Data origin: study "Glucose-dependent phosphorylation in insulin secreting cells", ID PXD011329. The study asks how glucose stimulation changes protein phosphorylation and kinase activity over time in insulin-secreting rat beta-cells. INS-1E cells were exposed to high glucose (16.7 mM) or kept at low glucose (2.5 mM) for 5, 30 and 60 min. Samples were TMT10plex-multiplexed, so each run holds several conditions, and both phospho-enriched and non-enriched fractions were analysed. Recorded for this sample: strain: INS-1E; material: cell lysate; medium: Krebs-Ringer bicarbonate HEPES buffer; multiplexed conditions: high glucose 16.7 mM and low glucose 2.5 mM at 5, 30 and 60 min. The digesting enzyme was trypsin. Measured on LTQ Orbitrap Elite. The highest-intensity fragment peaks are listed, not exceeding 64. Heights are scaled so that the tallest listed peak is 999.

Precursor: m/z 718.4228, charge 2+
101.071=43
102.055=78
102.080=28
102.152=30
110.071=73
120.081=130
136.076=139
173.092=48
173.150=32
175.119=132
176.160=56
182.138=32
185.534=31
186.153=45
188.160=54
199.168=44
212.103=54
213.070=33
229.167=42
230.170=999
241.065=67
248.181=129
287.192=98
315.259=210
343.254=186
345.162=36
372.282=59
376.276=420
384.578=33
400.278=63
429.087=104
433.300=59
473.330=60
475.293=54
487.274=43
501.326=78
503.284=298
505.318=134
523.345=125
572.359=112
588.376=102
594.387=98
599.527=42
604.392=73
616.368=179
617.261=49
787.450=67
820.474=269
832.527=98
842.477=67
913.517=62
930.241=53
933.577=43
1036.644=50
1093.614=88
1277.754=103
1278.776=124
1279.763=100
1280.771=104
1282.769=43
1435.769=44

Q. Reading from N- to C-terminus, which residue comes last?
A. Residue: lysine (K).

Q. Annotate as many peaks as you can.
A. 230.170 tag ion, 376.276 y1, 503.284 b2, 820.474 y5, 315.259 a1, 343.254 b1, 616.368 b3, 120.081 imm F, 523.345 y2, 588.376 a3, 594.387 y3, 102.055 imm E, 842.477 b5, 475.293 a2

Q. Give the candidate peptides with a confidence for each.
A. (tmt)-IC(cam)LPEAFK(tmt)
Probability correct: 99%

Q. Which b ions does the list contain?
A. b1, b2, b3 and b5.

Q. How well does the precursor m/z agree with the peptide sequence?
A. Since the calculated m/z is 718.4228, the error works out to 0.0 ppm.

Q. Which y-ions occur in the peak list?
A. y1, y2, y3 and y5.